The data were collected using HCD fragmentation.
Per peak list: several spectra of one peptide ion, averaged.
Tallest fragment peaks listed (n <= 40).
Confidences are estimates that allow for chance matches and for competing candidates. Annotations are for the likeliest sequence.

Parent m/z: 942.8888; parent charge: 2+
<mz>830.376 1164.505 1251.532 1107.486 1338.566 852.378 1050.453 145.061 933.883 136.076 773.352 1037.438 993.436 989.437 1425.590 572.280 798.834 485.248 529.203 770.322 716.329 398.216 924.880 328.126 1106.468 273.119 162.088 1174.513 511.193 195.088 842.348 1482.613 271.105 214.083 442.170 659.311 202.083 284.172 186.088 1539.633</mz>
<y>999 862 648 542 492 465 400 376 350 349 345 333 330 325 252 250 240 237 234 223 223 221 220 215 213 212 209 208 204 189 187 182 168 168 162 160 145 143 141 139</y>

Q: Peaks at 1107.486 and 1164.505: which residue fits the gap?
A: With a residue mass of 57.021, glycine (G) matches the gap of 57.019.

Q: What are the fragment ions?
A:
Imm-Y 136.076
internal GS 145.061
internal GH 195.088
b3 202.083
b4-H2O 271.105
y2 284.172
b5-H2O 328.126
y4 398.216
b7-H2O 442.170
y5 485.248
b8-H2O 529.203
y6 572.280
y7 659.311
y8 716.329
y19++ 770.322
y9 773.352
y20++ 798.834
y10 830.376
y21++ 842.348
precursor-H2O++ 933.883
y11 993.436
y12 1050.453
y13 1107.486
y14 1164.505
y15 1251.532
y16 1338.566
y17 1425.590
y18 1482.613
y19 1539.633

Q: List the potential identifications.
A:
- GGSSGGGSSSGGGYGGGSSSGGHK (prob. 99%)

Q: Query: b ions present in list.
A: b3.

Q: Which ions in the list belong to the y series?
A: y2, y4, y5, y6, y7, y8, y9, y10, y11, y12, y13, y14, y15, y16, y17, y18, y19, y20 and y21.